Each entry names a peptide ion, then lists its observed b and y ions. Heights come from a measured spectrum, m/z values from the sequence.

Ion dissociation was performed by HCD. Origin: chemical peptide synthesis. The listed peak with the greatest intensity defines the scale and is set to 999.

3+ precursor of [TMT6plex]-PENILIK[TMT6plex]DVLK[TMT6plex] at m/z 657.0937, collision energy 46
327.223 30 b_1
376.276 969 y_1
456.266 450 b_2
489.360 410 y_2
530.860 50 y_5++
570.308 999 b_3
587.402 80 y_6++
588.428 509 y_3
633.913 50 b_7++
643.944 90 y_7++
683.393 739 b_4
691.426 500 b_8++
703.455 330 y_4
740.961 80 b_9++
796.477 659 b_5
909.561 340 b_6
1060.713 140 y_5
1173.797 110 y_6
1286.881 60 y_7

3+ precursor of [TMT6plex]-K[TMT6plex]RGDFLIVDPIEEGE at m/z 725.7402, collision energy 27
148.060 140 y_1
205.082 270 y_2
334.124 90 y_3
458.292 70 b_4++
463.167 80 y_4
588.369 50 b_6++
644.911 120 b_7++
673.304 110 y_6
694.445 190 b_8++
751.958 999 b_9++
788.331 10 y_7
800.485 130 b_10++
857.027 330 b_11++
921.548 270 b_12++
986.069 110 b_13++
1014.580 30 b_14++

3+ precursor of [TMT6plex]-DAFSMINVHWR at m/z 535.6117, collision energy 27
175.119 130 y_1
249.632 200 y_3++
299.166 130 y_4++
345.197 20 b_1
356.188 250 y_5++
361.198 340 y_2
412.730 280 y_6++
416.234 100 b_2
478.250 80 y_7++
498.257 679 y_3
521.766 30 y_8++
563.303 210 b_3
597.326 330 y_4
622.818 130 b_9++
630.819 10 y_10++
650.335 659 b_4
711.369 999 y_5
715.858 20 b_10++
781.375 929 b_5
824.453 240 y_6
894.459 140 b_6
955.493 40 y_7
1008.502 140 b_7
1042.525 10 y_8
1107.571 70 b_8

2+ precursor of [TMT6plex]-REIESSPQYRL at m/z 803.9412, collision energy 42
288.203 230 y_2
386.271 819 b_1
466.256 470 b_6++
514.782 280 b_7++
515.314 470 b_2
578.812 999 b_8++
579.325 519 y_4
660.343 460 b_9++
738.394 460 b_10++
757.441 639 b_4
850.442 689 y_7
931.505 370 b_6
979.484 390 y_8
1092.568 220 y_9
1156.616 460 b_8
1221.611 330 y_10

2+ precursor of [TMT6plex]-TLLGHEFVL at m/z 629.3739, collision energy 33
231.170 20 y_2
376.237 250 b_5++
440.758 999 b_6++
444.302 20 b_2
514.292 569 b_7++
557.386 30 b_3
563.827 150 b_8++
614.407 110 b_4
751.466 50 b_5
880.509 30 b_6